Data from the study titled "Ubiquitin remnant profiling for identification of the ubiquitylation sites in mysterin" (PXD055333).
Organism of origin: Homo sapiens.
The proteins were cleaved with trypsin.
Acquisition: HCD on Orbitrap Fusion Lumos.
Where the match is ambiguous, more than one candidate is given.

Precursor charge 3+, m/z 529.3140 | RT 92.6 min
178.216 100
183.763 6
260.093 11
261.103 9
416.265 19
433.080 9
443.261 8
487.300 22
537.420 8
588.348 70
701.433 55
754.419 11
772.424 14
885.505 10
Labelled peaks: 416.265 y3 +LQR; 487.300 y4 +A; 588.348 y5 +T; 701.433 y6 +L; 772.424 b6; 885.505 b7 +I; 443.261 b7 2+; 754.419 b6-H2O
Top candidate: ESLK[GG]SLILTALQR
Certainty: 0.90
PTMs: a diglycine remnant of ubiquitin on K4 | Molecular formula: C69H124N20O22 | Calculated mass: 1584.9199 Da | Precursor error: +0.2 ppm | Bond coverage: 5 of 12 | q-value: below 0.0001 | Source protein: Importin-4 (IPO4, Q8TEX9) | Location: 78-90 | Protein's organism: Homo sapiens | Precursor neutral mass: 1584.920 Da | Order not fixed by the main ion series: E1-L6, L11-R13